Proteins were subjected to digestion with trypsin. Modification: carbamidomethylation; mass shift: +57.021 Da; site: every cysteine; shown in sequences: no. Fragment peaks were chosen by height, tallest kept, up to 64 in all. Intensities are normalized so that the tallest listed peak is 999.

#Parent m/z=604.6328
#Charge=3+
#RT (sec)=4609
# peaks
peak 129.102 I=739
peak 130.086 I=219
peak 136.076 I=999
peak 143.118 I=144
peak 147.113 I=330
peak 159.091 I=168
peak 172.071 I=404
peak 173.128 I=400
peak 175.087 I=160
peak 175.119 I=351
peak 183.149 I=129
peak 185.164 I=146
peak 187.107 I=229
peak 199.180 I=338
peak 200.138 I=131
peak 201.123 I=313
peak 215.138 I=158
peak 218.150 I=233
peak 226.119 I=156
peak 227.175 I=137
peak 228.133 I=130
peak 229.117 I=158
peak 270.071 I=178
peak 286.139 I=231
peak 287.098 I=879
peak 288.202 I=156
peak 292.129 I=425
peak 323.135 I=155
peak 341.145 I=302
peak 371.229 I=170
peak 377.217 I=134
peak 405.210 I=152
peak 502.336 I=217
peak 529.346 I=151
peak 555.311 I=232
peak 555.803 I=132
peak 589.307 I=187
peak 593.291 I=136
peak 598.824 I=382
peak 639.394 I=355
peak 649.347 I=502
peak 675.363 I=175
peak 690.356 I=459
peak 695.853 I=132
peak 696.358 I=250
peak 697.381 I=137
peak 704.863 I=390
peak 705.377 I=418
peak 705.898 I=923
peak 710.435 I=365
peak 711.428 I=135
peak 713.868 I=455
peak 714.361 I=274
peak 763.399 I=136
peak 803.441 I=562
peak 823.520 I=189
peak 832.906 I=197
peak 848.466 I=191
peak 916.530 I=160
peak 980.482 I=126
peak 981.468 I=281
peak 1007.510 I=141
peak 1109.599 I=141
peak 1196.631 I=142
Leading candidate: GNDVETSGNDLAHTILR
Confidence: near certain
Modified residues: none
Calculated mass: 1810.8810 Da
Error: -2.4 ppm
Share of listed intensity explained: 31%
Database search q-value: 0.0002
Assigned peaks: 172.071 is b2, 175.119 is y1, 270.071 is b3-17, 287.098 is b3, 288.202 is y2, 502.336 is y4, 555.311 is y10^2, 598.824 is y11^2, 639.394 is y5, 649.347 is y12^2, 704.863 is y13-18^2, 710.435 is y6, 713.868 is y13^2, 763.399 is y14^2, 823.520 is y7, 1109.599 is y10, 1196.631 is y11